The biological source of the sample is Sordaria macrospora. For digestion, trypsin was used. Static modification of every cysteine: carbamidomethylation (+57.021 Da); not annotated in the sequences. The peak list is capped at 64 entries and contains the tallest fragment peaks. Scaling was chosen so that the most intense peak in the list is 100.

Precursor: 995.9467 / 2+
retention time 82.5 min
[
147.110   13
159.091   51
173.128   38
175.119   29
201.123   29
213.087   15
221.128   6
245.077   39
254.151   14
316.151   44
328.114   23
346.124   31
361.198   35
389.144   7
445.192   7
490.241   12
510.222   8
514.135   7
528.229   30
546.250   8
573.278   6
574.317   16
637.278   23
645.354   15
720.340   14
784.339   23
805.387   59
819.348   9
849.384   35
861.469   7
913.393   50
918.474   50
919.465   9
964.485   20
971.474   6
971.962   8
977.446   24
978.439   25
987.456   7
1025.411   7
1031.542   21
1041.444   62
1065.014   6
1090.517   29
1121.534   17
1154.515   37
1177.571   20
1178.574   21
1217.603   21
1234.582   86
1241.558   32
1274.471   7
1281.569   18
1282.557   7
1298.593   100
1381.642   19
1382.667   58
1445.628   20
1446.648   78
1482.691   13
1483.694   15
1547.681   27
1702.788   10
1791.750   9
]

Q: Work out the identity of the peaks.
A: y1 +R (175.119), y2 +W (361.198), y3 +E (490.241), y4 +M[Oxidation] (637.278), y5 +F (784.339), y6 +E (913.393), y7 +Q (1041.444), y8 +L (1154.515), y9 +S (1241.558), y10 +G (1298.593), y11 +F (1445.628), b2 +SL (201.123), b3 +D (316.151), b4 +E (445.192), b5 +T (546.250), y4-CH4SO (573.278), y6-CH4SO (849.384), y7-CH4SO (977.446), y9-CH4SO (1177.571), y10-CH4SO (1234.582), y10-NH3 (1281.569), b5-H2O (528.229), b8-H2O (819.348), a2 (173.128), DE internal (245.077), DET-H2O internal (328.114), DET internal (346.124), W immonium (159.091), y9-CH4SO iso1 (1178.574)

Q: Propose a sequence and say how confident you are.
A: SLDETFGSLQEFM[Oxidation]EWR
Estimated probability: 99%
Not ruled out: none found

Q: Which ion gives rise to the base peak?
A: What appears at m/z 1298.593 is y10, namely the last 10 residues (GSLQEFMEWR), charge 1+.

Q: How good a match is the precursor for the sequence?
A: With a calculated m/z of 995.9462, the error comes to +0.5 ppm.

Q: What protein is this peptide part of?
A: Phosphatidylinositol transfer protein SFH5 (SMACR_03640, A0A8S8ZAY3), residues 203 to 218.

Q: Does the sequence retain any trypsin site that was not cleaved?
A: Missed cleavages: none.